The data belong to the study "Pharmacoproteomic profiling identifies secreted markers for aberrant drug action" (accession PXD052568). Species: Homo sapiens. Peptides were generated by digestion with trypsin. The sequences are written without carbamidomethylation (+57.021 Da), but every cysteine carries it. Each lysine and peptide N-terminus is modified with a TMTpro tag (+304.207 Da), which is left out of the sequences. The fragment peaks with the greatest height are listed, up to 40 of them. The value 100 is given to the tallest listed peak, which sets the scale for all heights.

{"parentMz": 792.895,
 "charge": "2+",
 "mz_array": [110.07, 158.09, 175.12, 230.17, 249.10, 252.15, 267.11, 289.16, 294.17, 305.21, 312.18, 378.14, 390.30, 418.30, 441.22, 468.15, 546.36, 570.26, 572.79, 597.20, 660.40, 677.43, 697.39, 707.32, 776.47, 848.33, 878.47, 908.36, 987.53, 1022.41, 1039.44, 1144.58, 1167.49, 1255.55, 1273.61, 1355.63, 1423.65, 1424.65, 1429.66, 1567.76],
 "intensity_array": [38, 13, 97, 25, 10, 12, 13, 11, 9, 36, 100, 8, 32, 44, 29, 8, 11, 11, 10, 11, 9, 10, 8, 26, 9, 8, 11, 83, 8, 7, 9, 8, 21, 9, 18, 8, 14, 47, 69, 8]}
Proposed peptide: IQNW(diox)HEEHR - high
Calculated monoisotopic mass: 1583.7765 Da | Intensity explained: 70% | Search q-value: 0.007 | From protein: Radixin (RDX, P35241) | Residues: 172-180 | Species: Homo sapiens | Neutral mass: 1583.775 Da
Fragment matches:
m/z 175.12: y_1 +R
m/z 312.18: y_2 +H
m/z 441.22: y_3 +E
m/z 570.26: y_4 +E
m/z 707.32: y_5 +H
m/z 1039.44: y_7 +NW(diox)
m/z 1167.49: y_8 +Q
m/z 418.30: b_1 +I
m/z 546.36: b_2 +Q
m/z 660.40: b_3 +N
m/z 878.47: b_4 +W(diox)
m/z 1144.58: b_6 +HE
m/z 572.79: b_6^2+
m/z 1273.61: b_7 +E
m/z 158.09: y_1-17
m/z 294.17: y_2-18
m/z 908.36: y_6-17
m/z 1022.41: y_7-17
m/z 390.30: a_1
m/z 249.10: internal HE-18
m/z 267.11: internal HE
m/z 110.07: immonium H
m/z 305.21: cleaved tag